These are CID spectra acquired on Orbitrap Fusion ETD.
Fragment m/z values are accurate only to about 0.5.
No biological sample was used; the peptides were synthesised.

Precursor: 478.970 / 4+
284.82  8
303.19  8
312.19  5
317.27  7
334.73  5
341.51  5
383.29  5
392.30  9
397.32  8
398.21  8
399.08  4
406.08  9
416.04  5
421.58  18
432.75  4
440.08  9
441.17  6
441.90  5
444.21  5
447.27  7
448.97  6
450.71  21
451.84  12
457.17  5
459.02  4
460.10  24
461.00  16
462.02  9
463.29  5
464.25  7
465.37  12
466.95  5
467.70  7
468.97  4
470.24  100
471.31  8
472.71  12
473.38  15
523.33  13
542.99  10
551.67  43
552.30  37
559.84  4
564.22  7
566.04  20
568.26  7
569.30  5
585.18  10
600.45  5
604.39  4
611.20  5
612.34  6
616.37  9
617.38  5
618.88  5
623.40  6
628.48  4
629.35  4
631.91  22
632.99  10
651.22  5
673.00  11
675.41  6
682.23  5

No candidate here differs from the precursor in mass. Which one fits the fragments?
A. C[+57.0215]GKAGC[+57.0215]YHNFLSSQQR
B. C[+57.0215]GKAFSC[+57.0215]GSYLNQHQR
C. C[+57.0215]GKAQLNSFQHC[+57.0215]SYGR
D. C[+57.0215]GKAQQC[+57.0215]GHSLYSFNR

B = C[+57.0215]GKAFSC[+57.0215]GSYLNQHQR.

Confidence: 99%
Assigned peaks: 551.67 = y9 2+, 631.91 = y10 2+, 450.71 = y11 3+, 523.33 = y8 2+ or y13 3+, 585.18 = y15 3+, 406.08 = b7 2+, 440.08 = y3, 616.37 = b11 2+, 303.19 = y2, 568.26 = y4, 564.22 = b5, 651.22 = b6